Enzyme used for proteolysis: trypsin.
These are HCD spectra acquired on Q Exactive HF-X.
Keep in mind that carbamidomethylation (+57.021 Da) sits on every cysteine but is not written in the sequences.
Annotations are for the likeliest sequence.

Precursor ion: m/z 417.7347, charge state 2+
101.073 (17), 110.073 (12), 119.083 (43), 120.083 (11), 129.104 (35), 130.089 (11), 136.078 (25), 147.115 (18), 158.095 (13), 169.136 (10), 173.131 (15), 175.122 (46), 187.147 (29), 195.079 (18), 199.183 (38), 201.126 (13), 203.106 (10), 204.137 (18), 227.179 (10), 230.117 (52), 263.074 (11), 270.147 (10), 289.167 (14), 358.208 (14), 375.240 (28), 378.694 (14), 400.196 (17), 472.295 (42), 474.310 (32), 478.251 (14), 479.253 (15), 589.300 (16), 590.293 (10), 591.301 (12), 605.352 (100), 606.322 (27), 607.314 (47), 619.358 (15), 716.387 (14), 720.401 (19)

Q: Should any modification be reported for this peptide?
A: No, nothing to report.

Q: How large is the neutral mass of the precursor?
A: From (m/z − 1.00728) × 2 we get 833.455 Da.

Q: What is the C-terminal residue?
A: Arginine (R).

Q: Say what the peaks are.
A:
  101.073 imm(Q)
  158.095 y_1-NH3+
  175.122 y_1+
  230.117 b_2+
  375.240 y_3+
  474.310 y_4+
  605.352 y_5+
  716.387 y_6-NH3+

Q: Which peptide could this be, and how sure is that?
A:
1. TQMVLSR, fairly confident, 95%

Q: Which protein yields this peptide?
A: Release factor glutamine methyltransferase (prmC, A0A1D2LSR5, Brochothrix thermosphacta), residues 37 to 43.

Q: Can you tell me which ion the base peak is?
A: Peak at m/z 605.352, assigned y_5+: the last 5 residues (MVLSR), charge 1+.

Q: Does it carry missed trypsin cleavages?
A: It has none.